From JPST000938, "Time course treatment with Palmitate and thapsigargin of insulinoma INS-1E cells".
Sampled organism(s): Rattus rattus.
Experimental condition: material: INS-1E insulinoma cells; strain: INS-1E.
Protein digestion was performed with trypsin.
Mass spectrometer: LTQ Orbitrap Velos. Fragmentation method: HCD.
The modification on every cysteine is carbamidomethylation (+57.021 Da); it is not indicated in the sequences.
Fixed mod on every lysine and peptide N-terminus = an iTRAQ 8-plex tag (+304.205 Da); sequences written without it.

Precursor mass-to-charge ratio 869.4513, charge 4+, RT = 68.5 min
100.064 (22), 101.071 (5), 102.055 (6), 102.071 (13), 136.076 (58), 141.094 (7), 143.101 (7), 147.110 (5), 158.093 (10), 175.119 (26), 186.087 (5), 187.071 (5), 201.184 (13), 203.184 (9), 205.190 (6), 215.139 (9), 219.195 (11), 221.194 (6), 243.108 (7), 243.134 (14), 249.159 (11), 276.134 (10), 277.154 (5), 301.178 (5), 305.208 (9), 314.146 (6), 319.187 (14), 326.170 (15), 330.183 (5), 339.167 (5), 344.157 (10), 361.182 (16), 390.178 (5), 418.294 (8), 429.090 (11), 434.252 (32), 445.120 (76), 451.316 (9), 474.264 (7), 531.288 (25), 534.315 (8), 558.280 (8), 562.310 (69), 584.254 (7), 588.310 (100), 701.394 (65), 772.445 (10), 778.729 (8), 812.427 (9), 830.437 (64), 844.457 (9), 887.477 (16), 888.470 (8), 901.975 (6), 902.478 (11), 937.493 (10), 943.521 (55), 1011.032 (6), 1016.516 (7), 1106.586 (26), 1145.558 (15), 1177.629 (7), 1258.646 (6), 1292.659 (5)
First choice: EQPLDEEMKEAFQNAYLELGGLGER - 0.90
Calculated mass: 3473.7598 Da
Error: +4.7 ppm
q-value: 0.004
Stretches of unproven order: P3-L4, M8-N14, G23-E24
Annotation:
mz,ion
175.119,y1
361.182,y3
474.264,y4
531.288,y5
588.310,y6
701.394,y7
830.437,y8
943.521,y9
1106.586,y10
1177.629,y11
434.252,b1
562.310,b2
772.445,b4
887.477,b5
1016.516,b6
1145.558,b7
158.093,y1-NH3
344.157,y3-NH3
812.427,y8-H2O
534.315,a2
186.087,int NA
187.071,int GE
215.139,int LE-CO
243.108,int QN
243.134,int LE
249.159,int YL-CO
276.134,int FQ
277.154,int YL
314.146,int QNA
326.170,int PLD
390.178,int FQN
584.254,int PLDEE
101.071,imm. Q
102.055,imm. E
136.076,imm. Y
305.208,cleaved tag
888.470,b5 iso1